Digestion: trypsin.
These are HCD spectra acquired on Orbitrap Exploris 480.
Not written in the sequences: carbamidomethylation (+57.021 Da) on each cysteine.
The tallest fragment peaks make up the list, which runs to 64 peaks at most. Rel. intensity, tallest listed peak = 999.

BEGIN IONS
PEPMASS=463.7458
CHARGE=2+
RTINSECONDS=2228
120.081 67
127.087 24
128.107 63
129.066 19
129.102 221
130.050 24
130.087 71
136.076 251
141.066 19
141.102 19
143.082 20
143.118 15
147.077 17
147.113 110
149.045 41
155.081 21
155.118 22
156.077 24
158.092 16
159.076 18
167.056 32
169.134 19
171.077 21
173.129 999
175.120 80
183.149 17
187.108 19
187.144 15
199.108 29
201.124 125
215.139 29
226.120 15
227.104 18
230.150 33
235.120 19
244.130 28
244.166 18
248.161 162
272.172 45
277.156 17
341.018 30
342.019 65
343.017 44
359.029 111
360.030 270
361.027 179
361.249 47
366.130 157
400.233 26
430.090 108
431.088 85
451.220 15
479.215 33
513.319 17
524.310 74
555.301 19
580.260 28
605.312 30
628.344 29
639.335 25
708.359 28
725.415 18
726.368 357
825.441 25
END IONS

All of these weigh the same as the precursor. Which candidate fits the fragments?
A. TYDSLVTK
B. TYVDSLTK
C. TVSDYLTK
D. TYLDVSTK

Answer: C, TVSDYLTK. Matching the b and y ions to the spectrum gives 4 for A, 5 for B, 8 for C and 3 for D.

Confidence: near certain
Peak assignments: [(129.102, "y1-H2O"), (130.087, "y1-NH3"), (136.076, "Y immonium"), (147.113, "y1"), (173.129, "a2"), (187.108, "internal VS"), (187.144, "internal LT-CO"), (201.124, "b2"), (215.139, "internal LT"), (230.150, "y2-H2O"), (248.161, "y2"), (277.156, "internal YL"), (361.249, "y3"), (366.130, "internal SDY"), (479.215, "internal SDYL"), (524.310, "y4"), (639.335, "y5"), (708.359, "y6-H2O"), (726.368, "y6"), (825.441, "y7")]